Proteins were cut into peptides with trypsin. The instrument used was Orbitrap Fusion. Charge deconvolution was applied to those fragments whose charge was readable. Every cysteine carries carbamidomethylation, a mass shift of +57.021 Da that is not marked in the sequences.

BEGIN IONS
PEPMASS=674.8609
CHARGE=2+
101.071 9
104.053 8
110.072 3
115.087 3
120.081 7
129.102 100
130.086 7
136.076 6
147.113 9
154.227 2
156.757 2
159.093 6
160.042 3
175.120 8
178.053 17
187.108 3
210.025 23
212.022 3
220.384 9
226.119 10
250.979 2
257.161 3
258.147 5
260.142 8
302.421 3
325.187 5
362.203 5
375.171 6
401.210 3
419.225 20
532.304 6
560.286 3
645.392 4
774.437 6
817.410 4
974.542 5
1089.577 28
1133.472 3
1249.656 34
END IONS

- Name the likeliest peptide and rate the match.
  MKDSLELIGSQK
Chance of being right: 99%

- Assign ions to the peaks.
  147.113: y1 +K, 362.203: y3 +SQ, 419.225: y4 +G, 532.304: y5 +I, 645.392: y6 +L, 774.437: y7 +E, 974.542: y9 +SL, 1089.577: y10 +D, 260.142: b2 +MK, 375.171: b3 +D, 817.410: b7, 129.102: y1-18, 130.086: y1-17, 257.161: y2-18, 258.147: y2-17, 401.210: y4-18, 101.071: imm. Q, 104.053: imm. M